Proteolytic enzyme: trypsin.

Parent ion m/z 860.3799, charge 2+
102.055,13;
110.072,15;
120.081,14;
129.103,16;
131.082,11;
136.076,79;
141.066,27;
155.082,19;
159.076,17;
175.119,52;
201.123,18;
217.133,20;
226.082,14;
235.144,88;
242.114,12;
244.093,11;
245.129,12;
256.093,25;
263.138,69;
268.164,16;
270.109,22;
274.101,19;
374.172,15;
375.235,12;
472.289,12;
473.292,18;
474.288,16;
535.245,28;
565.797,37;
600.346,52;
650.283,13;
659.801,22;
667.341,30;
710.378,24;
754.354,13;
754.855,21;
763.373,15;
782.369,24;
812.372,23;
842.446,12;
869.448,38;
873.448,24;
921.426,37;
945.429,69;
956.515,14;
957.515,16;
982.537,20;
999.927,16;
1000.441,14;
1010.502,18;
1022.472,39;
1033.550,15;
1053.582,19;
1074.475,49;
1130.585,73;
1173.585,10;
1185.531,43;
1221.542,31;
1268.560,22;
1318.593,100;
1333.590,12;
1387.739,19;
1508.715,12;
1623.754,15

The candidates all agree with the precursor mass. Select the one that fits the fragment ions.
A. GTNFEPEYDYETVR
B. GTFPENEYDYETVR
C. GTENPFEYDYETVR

C, sequence GTENPFEYDYETVR.

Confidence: high
Identified fragments: 1318.59 y10 | 136.08 immonium Y | 945.43 y7 | 175.12 y1 | 1074.48 y8 | 1221.54 y9 | 667.34 y5 | 141.07 b2-H2O | 782.37 y6 | 659.80 y10++ | 270.11 b3-H2O | 159.08 b2 | 374.17 int(PFE) | 120.08 immonium F | 102.06 immonium E | 375.24 y3 | 131.08 a2